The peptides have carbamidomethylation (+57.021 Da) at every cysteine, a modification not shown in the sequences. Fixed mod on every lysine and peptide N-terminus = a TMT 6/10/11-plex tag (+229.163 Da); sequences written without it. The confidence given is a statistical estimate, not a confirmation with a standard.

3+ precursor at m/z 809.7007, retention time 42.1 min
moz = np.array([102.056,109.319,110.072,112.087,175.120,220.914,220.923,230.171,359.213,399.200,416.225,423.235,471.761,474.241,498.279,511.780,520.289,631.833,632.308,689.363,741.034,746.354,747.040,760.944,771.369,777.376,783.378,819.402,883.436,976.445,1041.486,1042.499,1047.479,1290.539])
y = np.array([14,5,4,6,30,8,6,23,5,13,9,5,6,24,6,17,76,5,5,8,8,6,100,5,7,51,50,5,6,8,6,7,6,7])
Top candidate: EDSAGGTEACT[Phospho]PPRATTPGSR 0.98
Elemental formula: C91[13C]4H157N29[15N]O40PS
Monoisotopic mass: 2426.0736 Da
Precursor mass error: +2.7 ppm
Backbone bonds with an ion: 12 of 20
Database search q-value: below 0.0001
Protein: Microtubule-associated serine/threonine-protein kinase 1 (Mast1, Q9R1L5)
Position in protein: 1361-1381
Organism: Mus musculus
Precursor neutral mass: 2426.080 Da
Order not fixed by the main ion series: S3-A4, T7-E8, C10-T11, A15-T17, P18-S20
Ion assignments: 175.120 y(1) +R, 416.225 y(4) +PGS, 689.363 y(7) +ATT, 423.235 y(8)(2+) +R, 471.761 y(9)(2+) +P, 520.289 y(10)(2+) +P, 359.213 b(1) +E, 474.241 b(2) +D, 632.308 b(4) +SA, 746.354 b(6) +GG, 976.445 b(8) +TE, 1047.479 b(9) +A, 399.200 y(4)-NH3, 511.780 y(10)-NH3(2+), 1290.539 b(11)-H3PO4, 102.056 immonium E, 112.087 immonium R-NH3, 230.171 intact tag

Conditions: This one is from Mus musculus. Proteins were proteolysed with trypsin. For these spectra the fragmentation method was HCD.